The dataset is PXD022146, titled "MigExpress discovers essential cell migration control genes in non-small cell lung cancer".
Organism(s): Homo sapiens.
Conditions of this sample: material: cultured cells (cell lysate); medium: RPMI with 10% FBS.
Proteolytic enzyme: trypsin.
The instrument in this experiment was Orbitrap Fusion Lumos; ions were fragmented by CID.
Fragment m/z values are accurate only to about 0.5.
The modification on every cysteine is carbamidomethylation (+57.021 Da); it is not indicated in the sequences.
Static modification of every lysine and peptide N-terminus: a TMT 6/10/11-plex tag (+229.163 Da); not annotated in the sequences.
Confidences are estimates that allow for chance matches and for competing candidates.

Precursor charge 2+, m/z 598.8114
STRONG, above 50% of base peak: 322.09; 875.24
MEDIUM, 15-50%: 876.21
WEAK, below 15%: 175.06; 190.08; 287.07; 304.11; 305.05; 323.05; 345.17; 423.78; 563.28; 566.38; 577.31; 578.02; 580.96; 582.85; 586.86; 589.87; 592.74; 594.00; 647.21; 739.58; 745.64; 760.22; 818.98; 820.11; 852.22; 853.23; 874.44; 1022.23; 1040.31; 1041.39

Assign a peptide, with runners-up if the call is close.
* DSSQLDFR	near certain

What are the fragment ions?
875.24 (b6), 322.09 (y2), 876.21 (b6 isotope), 589.87 (prec-18(2+)), 305.05 (y2-17), 345.17 (b1), 760.22 (b5), 647.21 (b4), 852.22 (y7), 175.06 (y1), 853.23 (y7 isotope)

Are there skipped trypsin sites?
None were missed.

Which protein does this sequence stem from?
RNA-binding protein 6 (RBM6, P78332), residues 109 to 116.

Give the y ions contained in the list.
y1, y2 and y7.

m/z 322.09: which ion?
The ion y2 accounts for m/z 322.09: the last 2 residues (FR), charge 1+.